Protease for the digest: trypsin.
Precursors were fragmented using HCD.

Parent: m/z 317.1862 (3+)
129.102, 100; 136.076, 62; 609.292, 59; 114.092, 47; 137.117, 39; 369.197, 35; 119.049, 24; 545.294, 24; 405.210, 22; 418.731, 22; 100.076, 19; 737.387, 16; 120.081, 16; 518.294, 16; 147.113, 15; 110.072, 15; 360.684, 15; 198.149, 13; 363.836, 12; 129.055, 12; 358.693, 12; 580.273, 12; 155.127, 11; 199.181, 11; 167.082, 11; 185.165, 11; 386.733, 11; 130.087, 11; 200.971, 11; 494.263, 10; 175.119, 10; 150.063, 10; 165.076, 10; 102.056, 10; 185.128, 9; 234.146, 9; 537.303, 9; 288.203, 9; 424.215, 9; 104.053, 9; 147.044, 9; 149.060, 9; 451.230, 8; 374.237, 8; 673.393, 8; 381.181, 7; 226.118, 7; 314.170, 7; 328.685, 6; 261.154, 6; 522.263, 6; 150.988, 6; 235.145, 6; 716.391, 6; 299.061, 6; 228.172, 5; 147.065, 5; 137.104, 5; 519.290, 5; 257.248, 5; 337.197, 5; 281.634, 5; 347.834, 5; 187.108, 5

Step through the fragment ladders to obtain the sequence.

With m/z 317.1862 and charge 3+, the precursor has a neutral mass of 948.537 Da.

The y ions, taken from the C-terminus, build up from water plus a proton (19.018):
y1 147.113: +128.095 = K
y2 234.146: +87.033 = S
y3 381.181: +147.035 = M(+15.99)
y4 494.263: +113.082 = L/I
y5 609.292: +115.029 = D
y6 737.387: +128.095 = K
Intact peptide (MH+) less the final y ion: 212.16 = perhaps L/I + V (order unknown)

Together the steps give (212.16 Da)KDLM(+15.99)SK, with each open stretch written as its mass. L is written for L/I.

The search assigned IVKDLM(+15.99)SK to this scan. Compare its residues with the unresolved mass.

IV accounts for the 212.16 gap (calc. 212.152).
The whole peptide comes to 948.531 Da, against 948.537 measured.

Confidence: 99%
Fragment ions: 104.053 -> Imm-M, 129.102 -> y1-H2O, 130.087 -> y1-NH3, 147.113 -> y1, 185.165 -> a2, 234.146 -> y2, 337.197 -> y6-CH4SO^2, 360.684 -> y6-NH3^2, 369.197 -> y6^2, 381.181 -> y3, 386.733 -> y7-CH4SO^2, 418.731 -> y7^2, 494.263 -> y4, 545.294 -> y5-CH4SO, 609.292 -> y5, 673.393 -> y6-CH4SO, 737.387 -> y6